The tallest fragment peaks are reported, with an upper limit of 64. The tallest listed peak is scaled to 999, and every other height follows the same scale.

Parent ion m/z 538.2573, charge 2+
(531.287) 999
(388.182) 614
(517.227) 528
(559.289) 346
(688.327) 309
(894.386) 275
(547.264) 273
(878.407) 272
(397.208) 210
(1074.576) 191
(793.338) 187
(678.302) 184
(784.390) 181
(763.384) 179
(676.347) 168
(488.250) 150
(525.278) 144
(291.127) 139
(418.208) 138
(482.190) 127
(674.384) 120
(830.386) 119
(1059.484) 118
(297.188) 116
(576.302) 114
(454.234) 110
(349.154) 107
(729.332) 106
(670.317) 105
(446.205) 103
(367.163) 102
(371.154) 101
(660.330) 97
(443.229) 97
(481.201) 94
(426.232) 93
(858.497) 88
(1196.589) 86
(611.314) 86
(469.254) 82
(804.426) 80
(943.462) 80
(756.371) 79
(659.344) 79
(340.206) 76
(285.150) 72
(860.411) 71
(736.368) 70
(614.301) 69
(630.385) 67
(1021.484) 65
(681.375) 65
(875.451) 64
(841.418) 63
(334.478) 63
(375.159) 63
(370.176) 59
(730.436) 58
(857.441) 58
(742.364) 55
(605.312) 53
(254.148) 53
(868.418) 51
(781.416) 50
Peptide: AYGPGIEPTGN
Assignment confidence: very high
Also possible: none in contention
PTMs: none
Molecular formula: C47H70N12O17
Calculated monoisotopic mass: 1074.4982 Da
Bond coverage: 7 of 10
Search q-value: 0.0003
Source protein: Filamin-A (FLNA, P21333)
Precursor neutral mass: 1074.500 Da
Peptide ends: one end was not made by the enzyme
Ion assignments: [(291.127, "y3"), (370.176, "y4-H2O"), (371.154, "y4-NH3"), (388.182, "y4"), (397.208, "internal PGIE"), (418.208, "a5"), (446.205, "b5"), (517.227, "y5"), (559.289, "b6"), (670.317, "b7-H2O"), (688.327, "b7"), (784.390, "y8"), (841.418, "y9"), (868.418, "b9-H2O"), (943.462, "b10")]

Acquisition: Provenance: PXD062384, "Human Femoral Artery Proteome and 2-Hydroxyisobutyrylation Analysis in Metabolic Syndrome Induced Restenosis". The sample comes from Homo sapiens. Proteins were proteolysed with trypsin. MS used: timsTOF Pro. Where isotope peaks gave a fragment's charge, it was converted to its singly charged m/z.